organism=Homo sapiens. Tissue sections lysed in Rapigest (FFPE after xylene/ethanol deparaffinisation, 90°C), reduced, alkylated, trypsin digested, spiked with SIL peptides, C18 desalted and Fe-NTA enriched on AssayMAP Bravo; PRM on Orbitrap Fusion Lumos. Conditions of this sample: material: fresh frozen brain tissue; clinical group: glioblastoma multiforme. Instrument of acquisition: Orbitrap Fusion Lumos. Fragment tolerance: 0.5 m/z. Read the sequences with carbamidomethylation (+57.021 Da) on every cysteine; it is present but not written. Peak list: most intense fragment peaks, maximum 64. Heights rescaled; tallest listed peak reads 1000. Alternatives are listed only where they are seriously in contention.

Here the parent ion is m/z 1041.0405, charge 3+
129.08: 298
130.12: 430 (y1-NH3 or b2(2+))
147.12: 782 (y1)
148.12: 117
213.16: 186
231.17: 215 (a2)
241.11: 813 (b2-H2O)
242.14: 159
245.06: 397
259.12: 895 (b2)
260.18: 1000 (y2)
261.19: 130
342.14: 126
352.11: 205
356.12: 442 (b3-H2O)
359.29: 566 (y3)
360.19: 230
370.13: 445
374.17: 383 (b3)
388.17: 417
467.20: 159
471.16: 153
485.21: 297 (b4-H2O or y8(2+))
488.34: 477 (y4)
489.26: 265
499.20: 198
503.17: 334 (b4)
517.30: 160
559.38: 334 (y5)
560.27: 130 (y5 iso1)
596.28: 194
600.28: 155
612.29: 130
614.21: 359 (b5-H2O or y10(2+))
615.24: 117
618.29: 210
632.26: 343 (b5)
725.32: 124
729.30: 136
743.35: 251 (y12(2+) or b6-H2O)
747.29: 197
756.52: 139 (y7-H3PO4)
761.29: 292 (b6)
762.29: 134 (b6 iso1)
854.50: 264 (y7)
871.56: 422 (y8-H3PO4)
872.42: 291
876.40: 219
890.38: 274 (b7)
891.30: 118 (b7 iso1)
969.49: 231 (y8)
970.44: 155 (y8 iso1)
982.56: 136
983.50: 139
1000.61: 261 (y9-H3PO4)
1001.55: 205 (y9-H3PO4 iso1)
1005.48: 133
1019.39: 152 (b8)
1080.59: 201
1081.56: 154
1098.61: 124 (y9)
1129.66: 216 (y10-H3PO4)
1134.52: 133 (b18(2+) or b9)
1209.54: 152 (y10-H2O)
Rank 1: EEDEEEEEDDEEEEEEEDS(ph)QAEVLK, 0.99
Modifications: phosphorylation on S19
Chemical formula: C119H178N27O69P
Monoisotopic mass: 3120.0987 Da
Error: +0.3 ppm
Matched intensity: 65%
Bonds covered: 15 of 24
Protein match: Protein phosphatase 1 regulatory subunit 1B (PPP1R1B, Q9UD71)
Species: Homo sapiens
Observed mass: 3120.100 Da